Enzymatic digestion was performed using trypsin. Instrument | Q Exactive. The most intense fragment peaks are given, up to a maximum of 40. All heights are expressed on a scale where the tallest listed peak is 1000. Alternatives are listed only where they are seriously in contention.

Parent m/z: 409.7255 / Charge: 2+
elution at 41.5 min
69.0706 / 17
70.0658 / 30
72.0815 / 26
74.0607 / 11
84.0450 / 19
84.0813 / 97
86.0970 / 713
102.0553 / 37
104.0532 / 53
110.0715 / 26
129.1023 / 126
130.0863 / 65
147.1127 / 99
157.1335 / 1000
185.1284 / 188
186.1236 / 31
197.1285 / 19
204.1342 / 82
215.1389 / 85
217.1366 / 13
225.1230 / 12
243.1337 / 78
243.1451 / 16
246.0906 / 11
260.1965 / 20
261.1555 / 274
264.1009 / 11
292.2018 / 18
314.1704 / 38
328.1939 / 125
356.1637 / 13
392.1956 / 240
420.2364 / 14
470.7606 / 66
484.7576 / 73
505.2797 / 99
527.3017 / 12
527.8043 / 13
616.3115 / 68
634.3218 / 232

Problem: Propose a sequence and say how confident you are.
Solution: AIEIMGGK, probability 99%

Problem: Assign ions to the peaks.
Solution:
84.0450  Imm-E-H2O
84.0813  Imm-K-NH3
86.0970  Imm-L/I
102.0553  Imm-E
104.0532  Imm-M
129.1023  y1-H2O
130.0863  y1-NH3
147.1127  y1
157.1335  a2
185.1284  b2
186.1236  y2-H2O
204.1342  y2
215.1389  int IE-CO
225.1230  int IE-H2O
243.1337  int IE
243.1451  y3-H2O
246.0906  int MGG
261.1555  y3
314.1704  b3
392.1956  y4
505.2797  y5
616.3115  y6-H2O
634.3218  y6

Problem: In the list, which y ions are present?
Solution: y1, y2, y3, y4, y5 and y6.

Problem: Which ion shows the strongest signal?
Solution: Identity of m/z 157.1335: a2 - the first 2 residues (AI), charge 1+, minus CO.

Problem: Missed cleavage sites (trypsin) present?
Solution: No, none.